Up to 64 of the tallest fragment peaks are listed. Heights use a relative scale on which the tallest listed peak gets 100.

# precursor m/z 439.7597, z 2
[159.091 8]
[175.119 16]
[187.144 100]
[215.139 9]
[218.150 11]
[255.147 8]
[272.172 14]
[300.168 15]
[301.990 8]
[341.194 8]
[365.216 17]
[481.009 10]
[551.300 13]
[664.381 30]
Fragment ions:
ion	m/z
y2	218.150
y3	365.216
y4	551.300
y5	664.381
b2	215.139
a2	187.144
int LW	300.168
imm(W)	159.091
Likeliest peptide: TILWFAK
ID confidence: 0.99
Modifications: none
Precursor error: -1.5 ppm
Matched intensity: 76%
Bonds covered: 4 of 6
Protein's organism: Pseudomonas aeruginosa
Precursor neutral mass: 877.505 Da

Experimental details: The biological source of the sample is Pseudomonas aeruginosa PAO1. Sample details: material: cells; medium: M9 minimal medium; time: 16 h (mid-log phase). The protease here was trypsin. MS used: Q Exactive.